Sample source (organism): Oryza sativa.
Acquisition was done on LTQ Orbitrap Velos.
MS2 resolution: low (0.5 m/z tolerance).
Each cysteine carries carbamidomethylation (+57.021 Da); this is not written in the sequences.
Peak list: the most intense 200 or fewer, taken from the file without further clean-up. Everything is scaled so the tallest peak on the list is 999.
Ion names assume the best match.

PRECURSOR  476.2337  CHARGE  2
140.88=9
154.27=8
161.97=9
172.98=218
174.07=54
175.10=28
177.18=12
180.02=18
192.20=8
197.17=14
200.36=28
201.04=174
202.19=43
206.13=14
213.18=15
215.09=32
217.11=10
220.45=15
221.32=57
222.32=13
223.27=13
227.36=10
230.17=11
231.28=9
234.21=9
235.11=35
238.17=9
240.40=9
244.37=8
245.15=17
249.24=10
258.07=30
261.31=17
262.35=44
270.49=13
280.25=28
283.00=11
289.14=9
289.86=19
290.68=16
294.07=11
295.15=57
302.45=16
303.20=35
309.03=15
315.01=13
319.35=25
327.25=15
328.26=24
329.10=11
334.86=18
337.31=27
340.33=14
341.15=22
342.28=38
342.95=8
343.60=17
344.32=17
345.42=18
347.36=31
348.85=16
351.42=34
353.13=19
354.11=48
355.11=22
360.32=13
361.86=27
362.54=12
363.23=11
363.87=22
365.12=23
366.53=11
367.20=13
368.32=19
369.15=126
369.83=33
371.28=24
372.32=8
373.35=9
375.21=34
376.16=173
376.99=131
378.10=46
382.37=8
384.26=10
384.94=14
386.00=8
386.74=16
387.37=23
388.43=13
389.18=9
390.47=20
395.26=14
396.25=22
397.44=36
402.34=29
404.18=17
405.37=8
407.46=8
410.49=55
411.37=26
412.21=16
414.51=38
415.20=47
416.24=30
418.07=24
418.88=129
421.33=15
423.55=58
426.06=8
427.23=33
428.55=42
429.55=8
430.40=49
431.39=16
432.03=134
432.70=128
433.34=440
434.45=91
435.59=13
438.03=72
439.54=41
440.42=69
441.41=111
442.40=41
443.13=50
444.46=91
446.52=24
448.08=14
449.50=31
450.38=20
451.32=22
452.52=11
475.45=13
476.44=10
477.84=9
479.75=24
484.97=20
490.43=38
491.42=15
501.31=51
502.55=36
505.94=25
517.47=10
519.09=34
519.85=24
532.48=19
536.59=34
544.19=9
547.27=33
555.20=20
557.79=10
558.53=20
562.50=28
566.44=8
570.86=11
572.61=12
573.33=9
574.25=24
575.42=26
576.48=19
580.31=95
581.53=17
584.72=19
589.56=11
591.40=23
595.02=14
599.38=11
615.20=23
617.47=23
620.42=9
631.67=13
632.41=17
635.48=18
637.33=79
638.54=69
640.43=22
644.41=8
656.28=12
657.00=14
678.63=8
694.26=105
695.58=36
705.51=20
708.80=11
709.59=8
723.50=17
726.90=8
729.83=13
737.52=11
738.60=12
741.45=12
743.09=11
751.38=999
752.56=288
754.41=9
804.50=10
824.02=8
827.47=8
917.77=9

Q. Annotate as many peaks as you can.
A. 303.20 [y2]; 694.26 [y5]; 751.38 [y6]; 376.16 [y6^2]; 201.04 [b2]; 258.07 [b3]; 341.15 [b4-H3PO4]; 172.98 [a2]; 752.56 [y6 M+1]

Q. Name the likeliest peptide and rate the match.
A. LSGT(+79.97)PINK(+42.01) (good, 85%); or other (speculative, 15%)

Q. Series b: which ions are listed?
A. b2 and b3.

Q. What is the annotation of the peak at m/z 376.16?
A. Ion: y6^2. m/z: 376.16. Corresponds to the last 6 residues (GTPINK), charge 2+.

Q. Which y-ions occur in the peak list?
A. y2, y5 and y6.